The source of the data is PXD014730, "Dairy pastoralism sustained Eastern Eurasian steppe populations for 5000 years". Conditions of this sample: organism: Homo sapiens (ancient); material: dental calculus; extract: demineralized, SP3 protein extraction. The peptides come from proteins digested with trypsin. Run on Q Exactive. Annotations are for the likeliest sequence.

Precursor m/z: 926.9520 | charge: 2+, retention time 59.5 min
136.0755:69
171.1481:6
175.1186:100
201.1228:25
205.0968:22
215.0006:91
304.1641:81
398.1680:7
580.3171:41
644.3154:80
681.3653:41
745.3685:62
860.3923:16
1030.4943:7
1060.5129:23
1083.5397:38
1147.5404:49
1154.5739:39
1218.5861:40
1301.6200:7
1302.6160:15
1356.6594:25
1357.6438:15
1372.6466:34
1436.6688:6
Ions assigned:
  175.1186 y1 +R
  644.3154 y6
  745.3685 y7 +T
  860.3923 y8 +D
  1060.5129 y10 +SL
  1147.5404 y11 +S
  1218.5861 y12 +A
  1436.6688 y14 +AM(ox)
  205.0968 b2 +FG
  304.1641 b3 +V
  580.3171 y6-64
  681.3653 y7-64
  1083.5397 y11-64
  1154.5739 y12-64
  1301.6200 y13-64
  1372.6466 y14-64
  201.1228 int SL
Proposed peptides:
* FGVIAM(ox)ASSLDTPGPM(ox)AR: 0.95
Mods: oxidation on M6 and oxidation on M16
Theoretical neutral mass: 1851.8859 Da
Explained intensity: 75%
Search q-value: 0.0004
Measured neutral mass: 1851.889 Da